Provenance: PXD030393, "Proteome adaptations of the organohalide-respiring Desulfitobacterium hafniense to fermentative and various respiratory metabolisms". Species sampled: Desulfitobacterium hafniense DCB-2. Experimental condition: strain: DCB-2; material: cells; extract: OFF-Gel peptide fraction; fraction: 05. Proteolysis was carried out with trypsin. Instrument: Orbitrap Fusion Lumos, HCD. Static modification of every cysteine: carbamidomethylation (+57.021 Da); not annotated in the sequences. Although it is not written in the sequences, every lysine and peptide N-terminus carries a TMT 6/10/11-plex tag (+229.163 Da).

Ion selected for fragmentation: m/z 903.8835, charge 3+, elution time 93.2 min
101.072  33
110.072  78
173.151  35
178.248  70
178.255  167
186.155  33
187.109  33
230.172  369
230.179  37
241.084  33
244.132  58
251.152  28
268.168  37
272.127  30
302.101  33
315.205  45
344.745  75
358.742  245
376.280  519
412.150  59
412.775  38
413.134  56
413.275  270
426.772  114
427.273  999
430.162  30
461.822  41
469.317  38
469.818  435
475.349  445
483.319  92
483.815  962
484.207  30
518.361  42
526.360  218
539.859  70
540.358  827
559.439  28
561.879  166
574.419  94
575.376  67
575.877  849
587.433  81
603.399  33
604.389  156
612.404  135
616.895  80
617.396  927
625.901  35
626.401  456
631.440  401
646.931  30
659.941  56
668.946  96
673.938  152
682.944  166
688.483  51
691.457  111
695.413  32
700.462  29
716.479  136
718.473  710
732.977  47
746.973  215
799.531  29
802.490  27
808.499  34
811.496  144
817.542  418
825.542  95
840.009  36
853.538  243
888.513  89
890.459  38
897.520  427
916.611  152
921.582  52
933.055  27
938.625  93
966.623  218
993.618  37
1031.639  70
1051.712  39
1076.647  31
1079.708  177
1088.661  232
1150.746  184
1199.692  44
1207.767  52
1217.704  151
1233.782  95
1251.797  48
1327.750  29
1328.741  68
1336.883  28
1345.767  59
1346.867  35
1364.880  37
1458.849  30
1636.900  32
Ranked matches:
1. KEHLLATLQEGDVVSGVVK, high, 99%
Monoisotopic mass: 2708.6045 Da; Precursor mass error: +8.9 ppm; Matched intensity: 78%; Backbone bonds with an ion: 18 of 18; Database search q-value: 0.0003; Protein: 4-hydroxy-3-methylbut-2-enyl diphosphate reductase (ispH, B8G2Q3); Location: 461-479; Taxon: Desulfitobacterium hafniense
Ions assigned: 101.07 [immonium Q], 110.07 [immonium H], 187.11 [int(VS)], 230.17 [cleaved tag], 244.13 [int(VSG)], 251.15 [int(HL)], 272.13 [int(GDV)], 302.10 [int(EGD)], 358.74 [b2(2+)], 376.28 [y1], 427.27 [b3(2+)], 430.16 [int(QEGD)], 475.35 [y2], 483.82 [b4(2+)], 540.36 [b5(2+)], 559.44 [a1], 574.42 [y3], 575.88 [b6(2+)], 587.43 [b1], 617.40 [b7-H2O(2+)], 626.40 [b7(2+)], 631.44 [y4], 673.94 [b8-H2O(2+)], 682.94 [b8(2+)], 688.48 [a2], 700.46 [y5-H2O], 716.48 [b2], 718.47 [y5], 746.97 [b9(2+)], 799.53 [y6-H2O], 802.49 [b10-H2O(2+)], 811.50 [b10(2+)], 817.54 [y6], 825.54 [a3], 840.01 [b11(2+)], 853.54 [b3], 888.51 [b12-H2O(2+)], 897.52 [b12(2+)], 916.61 [y7], 938.63 [a4], 966.62 [b4], 1031.64 [y8], 1051.71 [a5], 1079.71 [b5], 1088.66 [y9], 1150.75 [b6], 1199.69 [y10-H2O], 1217.70 [y10], 1233.78 [b7-H2O], 1251.80 [b7], 1327.75 [y11-H2O], 1328.74 [y11-NH3], 1336.88 [a8], 1345.77 [y11], 1346.87 [b8-H2O], 1364.88 [b8], 1458.85 [y12]